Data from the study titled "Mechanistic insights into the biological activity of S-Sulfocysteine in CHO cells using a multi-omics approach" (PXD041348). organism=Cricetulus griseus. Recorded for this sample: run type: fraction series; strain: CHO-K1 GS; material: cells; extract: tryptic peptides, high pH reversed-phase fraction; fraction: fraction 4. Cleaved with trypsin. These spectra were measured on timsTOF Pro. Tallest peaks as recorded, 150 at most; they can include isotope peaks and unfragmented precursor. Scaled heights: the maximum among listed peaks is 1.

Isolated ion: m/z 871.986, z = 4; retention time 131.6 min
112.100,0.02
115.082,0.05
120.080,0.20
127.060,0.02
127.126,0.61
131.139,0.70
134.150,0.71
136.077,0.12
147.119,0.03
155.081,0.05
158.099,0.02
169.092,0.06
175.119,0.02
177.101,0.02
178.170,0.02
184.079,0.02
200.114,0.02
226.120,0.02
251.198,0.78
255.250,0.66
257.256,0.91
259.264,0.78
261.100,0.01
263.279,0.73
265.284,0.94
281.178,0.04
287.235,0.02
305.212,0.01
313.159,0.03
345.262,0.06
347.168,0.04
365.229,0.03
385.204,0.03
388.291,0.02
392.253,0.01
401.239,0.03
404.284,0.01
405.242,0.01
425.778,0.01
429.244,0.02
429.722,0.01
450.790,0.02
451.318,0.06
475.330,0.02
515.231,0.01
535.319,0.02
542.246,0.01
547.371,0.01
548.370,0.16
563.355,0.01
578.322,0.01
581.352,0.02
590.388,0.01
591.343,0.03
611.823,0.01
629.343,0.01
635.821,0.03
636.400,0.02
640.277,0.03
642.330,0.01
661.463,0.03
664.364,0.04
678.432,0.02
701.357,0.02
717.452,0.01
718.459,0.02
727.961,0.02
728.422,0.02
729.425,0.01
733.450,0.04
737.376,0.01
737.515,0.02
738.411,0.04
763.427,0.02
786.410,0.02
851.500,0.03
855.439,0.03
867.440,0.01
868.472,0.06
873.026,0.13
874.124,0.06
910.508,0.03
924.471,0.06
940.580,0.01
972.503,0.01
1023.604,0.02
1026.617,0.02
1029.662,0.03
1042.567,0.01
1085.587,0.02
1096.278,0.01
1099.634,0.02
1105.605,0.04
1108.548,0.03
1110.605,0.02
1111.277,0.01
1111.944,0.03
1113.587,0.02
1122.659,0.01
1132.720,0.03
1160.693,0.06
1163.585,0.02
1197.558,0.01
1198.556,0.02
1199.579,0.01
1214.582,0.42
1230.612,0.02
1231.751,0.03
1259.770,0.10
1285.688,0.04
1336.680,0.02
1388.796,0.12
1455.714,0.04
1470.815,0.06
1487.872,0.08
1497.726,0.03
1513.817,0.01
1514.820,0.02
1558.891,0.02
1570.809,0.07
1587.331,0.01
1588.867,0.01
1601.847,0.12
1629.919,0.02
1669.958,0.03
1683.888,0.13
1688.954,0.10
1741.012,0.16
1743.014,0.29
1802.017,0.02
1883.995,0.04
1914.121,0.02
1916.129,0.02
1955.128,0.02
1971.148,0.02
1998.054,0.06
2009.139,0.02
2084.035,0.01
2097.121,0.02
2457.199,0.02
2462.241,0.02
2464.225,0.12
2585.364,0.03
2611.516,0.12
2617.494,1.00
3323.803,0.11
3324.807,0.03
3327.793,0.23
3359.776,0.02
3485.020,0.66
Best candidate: (tmtpro)-K(tmtpro)YPYVEVNSILGIDSAYDQNRK(tmtpro)
ID confidence: fairly high, 90%
Mods: a TMTpro tag on the N-terminus, a TMTpro tag on K1 and a TMTpro tag on K22 | Calculated monoisotopic mass: 3483.9184 Da | Share of listed intensity explained: 23% | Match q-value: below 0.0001 | Observed mass: 3483.915 Da
What each peak is:
127.126,reporter ion
131.139,reporter ion
134.150,reporter ion
136.077,imm. Y
305.212,tag ion
450.790,b2 2+
451.318,y1
590.388,y2-NH3
737.515,b1
1110.605,y6-NH3
1113.587,y17 2+
1160.693,b4
1259.770,b5
1285.688,y8
1388.796,b6
1487.872,b7
1513.817,y10
1514.820,y10 isotope
1570.809,y11
1683.888,y12
1688.954,b9
1802.017,b10
1883.995,y14
1955.128,b12-NH3
1998.054,y15
2097.121,y16
2585.364,y20